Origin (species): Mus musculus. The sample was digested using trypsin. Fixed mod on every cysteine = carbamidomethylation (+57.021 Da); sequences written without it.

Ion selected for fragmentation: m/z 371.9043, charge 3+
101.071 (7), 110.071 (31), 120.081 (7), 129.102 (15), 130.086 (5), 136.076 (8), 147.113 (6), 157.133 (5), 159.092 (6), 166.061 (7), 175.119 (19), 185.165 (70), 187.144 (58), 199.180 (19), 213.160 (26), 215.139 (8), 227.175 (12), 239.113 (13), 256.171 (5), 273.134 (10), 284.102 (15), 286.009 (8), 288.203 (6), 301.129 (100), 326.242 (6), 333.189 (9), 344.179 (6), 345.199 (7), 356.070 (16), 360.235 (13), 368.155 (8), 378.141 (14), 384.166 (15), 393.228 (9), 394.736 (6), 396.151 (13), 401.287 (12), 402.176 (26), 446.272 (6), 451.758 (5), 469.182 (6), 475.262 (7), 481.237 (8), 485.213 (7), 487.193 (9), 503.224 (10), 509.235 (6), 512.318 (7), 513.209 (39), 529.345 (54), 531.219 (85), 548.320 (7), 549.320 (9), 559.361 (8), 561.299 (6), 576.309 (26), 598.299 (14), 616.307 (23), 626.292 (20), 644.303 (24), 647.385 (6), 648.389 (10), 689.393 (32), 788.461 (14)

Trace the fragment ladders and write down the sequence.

The precursor, m/z 371.9043 with charge state 3+, has neutral mass 1112.691 Da.

y series from the C-terminal end, starting value H2O + H+ (19.018):
y1 147.113: +128.095 = K
y3 360.235: +213.122 = a gap (could be G + R, or N + V, in either order)
y4 475.262: +115.027 = D
y5 576.309: +101.047 = T
y6 689.393: +113.084 = L/I
y7 788.461: +99.068 = V
From the final y ion to the whole peptide (MH+): 325.24 = an unread stretch

b series, N-terminal end first, starting from the mass of a proton (1.007):
b2 213.160: +212.153 = a gap (could be L/I + V, in either order)
b3 326.242: +113.082 = L/I

Result: [212.153 Da]LVLTD[213.122 Da]K, incomplete where a mass is shown. L stands for leucine or isoleucine, which have the same mass.

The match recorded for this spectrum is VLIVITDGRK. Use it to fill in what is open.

VL weighs 212.152, for the gap of 212.153.
GR weighs 213.123, for the gap of 213.122.
Calculated mass 1112.692 Da; observed 1112.691 Da.

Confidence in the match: secure
Peak labels: y1 147.113; y3 360.235; y4 475.262; y5 576.309; y6 689.393; y6^2+ 345.199; y7 788.461; y7^2+ 394.736; b2 213.160; b3 326.242; y1-18 129.102; y1-17 130.086; a2 185.165